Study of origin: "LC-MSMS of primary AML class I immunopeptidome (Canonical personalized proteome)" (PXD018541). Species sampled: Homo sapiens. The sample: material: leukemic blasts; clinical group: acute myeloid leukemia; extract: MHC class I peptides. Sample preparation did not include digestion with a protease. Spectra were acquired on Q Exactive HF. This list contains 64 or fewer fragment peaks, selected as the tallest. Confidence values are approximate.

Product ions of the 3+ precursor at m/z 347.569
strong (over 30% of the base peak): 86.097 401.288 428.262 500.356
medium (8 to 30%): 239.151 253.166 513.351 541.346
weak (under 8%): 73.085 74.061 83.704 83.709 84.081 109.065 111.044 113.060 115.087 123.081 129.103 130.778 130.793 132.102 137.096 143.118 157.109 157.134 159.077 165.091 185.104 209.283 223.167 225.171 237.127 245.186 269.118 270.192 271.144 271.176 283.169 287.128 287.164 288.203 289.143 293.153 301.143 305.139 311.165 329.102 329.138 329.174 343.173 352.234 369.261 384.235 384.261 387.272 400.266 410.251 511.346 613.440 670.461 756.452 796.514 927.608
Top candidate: IRTGLVRLL (prob. 0.99)
Modified residues: none
Theoretical neutral mass: 1039.6866 Da
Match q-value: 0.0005
Protein match: Protein transport protein Sec24C (SEC24C, P53992)
Residues: 515-523
Protein's organism: Homo sapiens
Order not fixed by the main ion series: none
Fragment assignments: 74.061 = imm T, 86.097 = imm L/I, 132.102 = y1, 159.077 = TG internal, 245.186 = y2, 253.166 = b2-NH3, 270.192 = b2, 271.176 = b5^2, 369.261 = LVR internal, 384.261 = y3-NH3, 400.266 = a4, 401.288 = y3, 410.251 = b4-H2O, 428.262 = b4, 500.356 = y4, 513.351 = a5, 541.346 = b5, 613.440 = y5, 670.461 = y6, 796.514 = b7, 927.608 = y8